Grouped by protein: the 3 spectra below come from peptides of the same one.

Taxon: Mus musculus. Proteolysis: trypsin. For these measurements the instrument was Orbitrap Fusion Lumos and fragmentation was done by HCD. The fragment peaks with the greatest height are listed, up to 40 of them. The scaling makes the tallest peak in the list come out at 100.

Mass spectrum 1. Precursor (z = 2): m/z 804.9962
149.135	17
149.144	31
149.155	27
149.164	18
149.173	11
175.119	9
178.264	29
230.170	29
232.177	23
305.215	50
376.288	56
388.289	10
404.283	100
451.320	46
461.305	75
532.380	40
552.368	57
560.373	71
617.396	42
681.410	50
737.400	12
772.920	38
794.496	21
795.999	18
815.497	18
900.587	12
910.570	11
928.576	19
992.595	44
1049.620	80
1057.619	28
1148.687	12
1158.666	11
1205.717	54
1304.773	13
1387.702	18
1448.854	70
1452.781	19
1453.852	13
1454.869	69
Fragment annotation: b1 (404.283) | y7 (1049.620) | b2 (461.305) | b3 (560.373) | y2 (552.368) | a1 (376.288) | y9 (1205.717) | y3 (681.410) | whole tag (305.215) | y1 (451.320) | y6 (992.595) | b4 (617.396) | a3 (532.380) | b8 (1057.619) | y4 (794.496) | b7 (928.576) | p-18^2 (795.999) | b6 (815.497) | a7 (900.587) | y8 (1148.687) | b7-18 (910.570) | b9 (1158.666)
Ranking: {"(tmtpro)-VGVGPTIETK(tmtpro)": 0.99}

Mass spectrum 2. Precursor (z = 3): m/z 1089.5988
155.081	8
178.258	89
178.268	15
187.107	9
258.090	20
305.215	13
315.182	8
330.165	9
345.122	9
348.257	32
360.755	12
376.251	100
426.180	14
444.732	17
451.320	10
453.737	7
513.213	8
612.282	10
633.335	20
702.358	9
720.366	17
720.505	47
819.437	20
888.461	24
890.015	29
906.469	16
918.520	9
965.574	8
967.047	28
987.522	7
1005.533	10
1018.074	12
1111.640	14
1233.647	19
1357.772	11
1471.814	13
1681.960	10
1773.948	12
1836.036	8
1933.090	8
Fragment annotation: b1 (376.251) | y3 (720.505) | a1 (348.257) | y12^2 (890.015) | y14^2 (967.047) | b6-18 (888.461) | b3 (633.335) | b5 (819.437) | internal PC(cam) (258.090) | b9 (1233.647) | b4 (720.366) | b6 (906.469) | y6 (1111.640) | whole tag (305.215) | y9 (1471.814) | y3^2 (360.755) | y8 (1357.772) | b7 (1005.533) | y11 (1681.960) | y1 (451.320) | b4-18 (702.358) | internal SV (187.107) | internal LDT (330.165) | internal PC(cam)S (345.122) | y13^2 (918.520) | internal PG (155.081) | y13 (1836.036) | y14 (1933.090) | b7-18 (987.522)
Ranking: {"(tmtpro)-APC(cam)SVSVLDTPGPPINFVFEDIRK(tmtpro)": 0.99}

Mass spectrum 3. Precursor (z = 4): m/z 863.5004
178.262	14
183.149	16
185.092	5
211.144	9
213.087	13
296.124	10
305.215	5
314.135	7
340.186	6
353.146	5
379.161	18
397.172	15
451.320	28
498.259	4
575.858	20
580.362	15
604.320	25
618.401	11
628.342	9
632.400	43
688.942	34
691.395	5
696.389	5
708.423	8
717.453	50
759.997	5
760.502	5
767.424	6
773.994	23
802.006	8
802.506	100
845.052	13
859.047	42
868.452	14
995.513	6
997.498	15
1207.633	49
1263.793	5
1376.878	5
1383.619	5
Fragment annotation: b10^2 (802.506) | b8^2 (717.453) | y7 (1207.633) | b6^2 (632.400) | b11^2 (859.047) | b7^2 (688.942) | y1 (451.320) | y7^2 (604.320) | b9^2 (773.994) | b5^2 (575.858) | internal LP-28 (183.149) | y2 (580.362) | y5 (997.498) | y4 (868.452) | internal PD (213.087) | internal PDT-18 (296.124) | internal LP (211.144) | y3 (708.423) | internal PDT (314.135) | internal PIE (340.186) | internal PD-28 (185.092) | whole tag (305.215) | y3-17 (691.395) | b7 (1376.878) | b6 (1263.793)
Ranking: {"(tmtpro)-VK(tmtpro)AENIIGLGLPDTTIPIEC(cam)QEK(tmtpro)": 0.99}

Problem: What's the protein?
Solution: Titin (Ttn, A2ASS6).